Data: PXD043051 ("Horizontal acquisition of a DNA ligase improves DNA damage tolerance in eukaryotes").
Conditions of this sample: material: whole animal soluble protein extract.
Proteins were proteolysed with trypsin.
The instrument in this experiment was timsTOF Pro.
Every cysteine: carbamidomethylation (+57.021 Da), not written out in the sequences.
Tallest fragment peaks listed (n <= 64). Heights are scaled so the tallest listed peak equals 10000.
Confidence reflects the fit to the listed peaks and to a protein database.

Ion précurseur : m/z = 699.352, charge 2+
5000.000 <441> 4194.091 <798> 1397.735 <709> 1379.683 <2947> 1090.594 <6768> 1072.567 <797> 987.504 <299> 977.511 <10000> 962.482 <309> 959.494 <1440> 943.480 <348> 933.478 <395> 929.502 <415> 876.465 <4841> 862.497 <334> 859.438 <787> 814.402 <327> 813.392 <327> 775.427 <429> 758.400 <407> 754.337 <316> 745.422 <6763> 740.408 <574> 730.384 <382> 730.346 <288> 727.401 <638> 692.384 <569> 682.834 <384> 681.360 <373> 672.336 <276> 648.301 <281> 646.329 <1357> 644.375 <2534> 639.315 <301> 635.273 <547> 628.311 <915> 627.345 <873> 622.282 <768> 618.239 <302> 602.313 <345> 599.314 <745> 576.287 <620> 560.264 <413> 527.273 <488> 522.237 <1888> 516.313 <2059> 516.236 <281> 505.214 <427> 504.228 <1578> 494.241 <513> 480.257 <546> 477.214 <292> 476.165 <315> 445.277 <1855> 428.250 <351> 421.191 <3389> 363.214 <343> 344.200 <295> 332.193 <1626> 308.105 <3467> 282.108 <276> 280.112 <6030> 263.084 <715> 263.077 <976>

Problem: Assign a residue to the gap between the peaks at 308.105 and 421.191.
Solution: The spacing of 113.086 matches leucine or isoleucine (L/I), whose residue mass is 113.084.

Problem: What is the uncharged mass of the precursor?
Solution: Take the m/z, subtract 1.00728, multiply what remains by 2, and you get 1396.689 Da.

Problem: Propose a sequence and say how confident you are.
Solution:
1. CFLTMTQALNAK [99%]

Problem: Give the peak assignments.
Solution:
332.19 y3
445.28 y4
516.31 y5
644.38 y6
745.42 y7
876.47 y8
977.51 y9
1090.59 y10
308.11 b2
421.19 b3
522.24 b4
754.34 b6
428.25 y4-NH3
627.35 y6-NH3
727.40 y7-H2O
859.44 y8-NH3
959.49 y9-H2O
480.26 y9-H2O 2+
504.23 b4-H2O
635.27 b5-H2O
280.11 a2
494.24 a4